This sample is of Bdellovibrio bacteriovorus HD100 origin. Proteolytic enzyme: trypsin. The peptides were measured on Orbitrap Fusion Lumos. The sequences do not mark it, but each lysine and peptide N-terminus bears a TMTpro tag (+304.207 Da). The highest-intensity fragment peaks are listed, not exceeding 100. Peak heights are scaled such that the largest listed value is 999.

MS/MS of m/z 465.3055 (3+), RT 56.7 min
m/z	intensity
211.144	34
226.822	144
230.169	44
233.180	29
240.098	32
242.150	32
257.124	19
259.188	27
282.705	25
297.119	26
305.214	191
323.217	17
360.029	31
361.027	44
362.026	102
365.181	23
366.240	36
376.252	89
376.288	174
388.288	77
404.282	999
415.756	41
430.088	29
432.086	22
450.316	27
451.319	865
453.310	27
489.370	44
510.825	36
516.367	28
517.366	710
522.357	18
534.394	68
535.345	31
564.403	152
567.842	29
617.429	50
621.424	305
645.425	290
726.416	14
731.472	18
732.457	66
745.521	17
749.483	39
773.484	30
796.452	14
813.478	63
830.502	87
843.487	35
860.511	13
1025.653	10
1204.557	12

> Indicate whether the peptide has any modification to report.
No reportable modification.

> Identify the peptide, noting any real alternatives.
VIQQGLK - 0.99

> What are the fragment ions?
| m/z | ion |
|---|---|
| 242.150 | int(IQ) |
| 257.124 | int(QQ) |
| 282.705 | y2++ |
| 305.214 | cleaved tag |
| 376.288 | a1 |
| 404.282 | b1 |
| 451.319 | y1 |
| 489.370 | a2 |
| 517.366 | b2 |
| 564.403 | y2 |
| 617.429 | a3 |
| 621.424 | y3 |
| 645.425 | b3 |
| 731.472 | y4-H2O |
| 732.457 | y4-NH3 |
| 749.483 | y4 |
| 773.484 | b4 |
| 813.478 | b5-NH3 |
| 830.502 | b5 |
| 860.511 | y5-NH3 |

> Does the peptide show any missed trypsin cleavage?
There are none.

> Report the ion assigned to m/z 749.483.
The peak at m/z 749.483 comes from y4, that is, the last 4 residues (QGLK), charge 1+.

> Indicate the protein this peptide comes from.
Polysialic acid capsule expression protein (kpsF, Q6MPN9), residues 4 to 10.